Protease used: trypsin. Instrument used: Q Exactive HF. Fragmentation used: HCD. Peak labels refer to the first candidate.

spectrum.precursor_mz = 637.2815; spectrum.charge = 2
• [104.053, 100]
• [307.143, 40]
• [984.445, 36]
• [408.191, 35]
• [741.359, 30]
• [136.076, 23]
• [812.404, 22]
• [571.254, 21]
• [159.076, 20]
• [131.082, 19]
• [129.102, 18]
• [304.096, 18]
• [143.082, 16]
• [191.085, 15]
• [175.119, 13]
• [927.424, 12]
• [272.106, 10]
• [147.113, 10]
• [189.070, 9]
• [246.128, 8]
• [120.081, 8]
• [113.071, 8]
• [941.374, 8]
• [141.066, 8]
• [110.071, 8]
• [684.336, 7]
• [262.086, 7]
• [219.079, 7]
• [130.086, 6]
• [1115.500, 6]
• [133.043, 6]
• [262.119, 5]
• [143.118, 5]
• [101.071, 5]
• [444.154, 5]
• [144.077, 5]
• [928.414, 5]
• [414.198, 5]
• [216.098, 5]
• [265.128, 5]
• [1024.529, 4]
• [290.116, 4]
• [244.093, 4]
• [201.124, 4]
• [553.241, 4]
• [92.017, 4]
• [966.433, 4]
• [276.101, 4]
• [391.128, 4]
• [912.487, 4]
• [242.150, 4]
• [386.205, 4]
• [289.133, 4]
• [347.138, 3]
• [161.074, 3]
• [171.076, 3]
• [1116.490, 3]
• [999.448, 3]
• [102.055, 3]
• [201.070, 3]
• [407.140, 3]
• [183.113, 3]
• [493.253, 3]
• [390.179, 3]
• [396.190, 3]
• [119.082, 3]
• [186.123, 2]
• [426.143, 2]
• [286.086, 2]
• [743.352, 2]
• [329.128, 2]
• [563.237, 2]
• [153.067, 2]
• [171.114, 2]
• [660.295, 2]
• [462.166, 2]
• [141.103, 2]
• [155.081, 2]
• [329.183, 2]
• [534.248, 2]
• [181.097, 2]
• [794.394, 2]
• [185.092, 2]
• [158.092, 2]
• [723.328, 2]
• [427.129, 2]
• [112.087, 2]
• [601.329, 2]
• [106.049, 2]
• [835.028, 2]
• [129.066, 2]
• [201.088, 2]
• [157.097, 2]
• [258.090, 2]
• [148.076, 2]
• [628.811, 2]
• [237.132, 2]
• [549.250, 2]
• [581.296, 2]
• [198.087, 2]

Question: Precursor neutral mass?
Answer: Result 1272.548 Da; calc: (m/z − 1.00728) × 2.

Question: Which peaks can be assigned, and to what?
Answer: 147.11 [y1] | 307.14 [y2] | 408.19 [y3] | 571.25 [y4] | 684.34 [y5] | 741.36 [y6] | 812.40 [y7] | 927.42 [y8] | 984.45 [y9] | 159.08 [b2] | 290.12 [b3] | 347.14 [b4] | 462.17 [b5] | 129.10 [y1-H2O] | 130.09 [y1-NH3] | 289.13 [y2-H2O] | 390.18 [y3-H2O] | 553.24 [y4-H2O] | 966.43 [y9-H2O] | 141.07 [b2-H2O] | 272.11 [b3-H2O] | 329.13 [b4-H2O] | 444.15 [b5-H2O] | 131.08 [a2] | 262.12 [a3] | 101.07 [AG-CO internal] | 129.07 [AG internal] | 143.12 [GL-CO internal] | 161.07 [MG-CO internal] | 171.11 [GL internal] | 189.07 [MG internal] | 191.09 [SM-CO internal] | 201.07 [SM-H2O internal] | 219.08 [SM internal] | 242.15 [AGL internal] | 244.09 [GDA internal] | 258.09 [SMG-H2O internal] | 262.09 [TC[+57.0215] internal] | 276.10 [SMG internal] | 304.10 [MGD internal] | 391.13 [SMGD internal] | 104.05 [imm(M)] | 133.04 [imm(C(cam))] | 136.08 [imm(Y)]

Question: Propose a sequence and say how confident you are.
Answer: ASMGDAGLYTC[+57.0215]K - confident, 99%

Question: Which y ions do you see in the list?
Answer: y1, y2, y3, y4, y5, y6, y7, y8 and y9.

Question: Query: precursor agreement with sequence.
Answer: m/z (calc) = 637.2812; error = +0.5 ppm.

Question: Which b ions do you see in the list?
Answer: b2, b3, b4 and b5.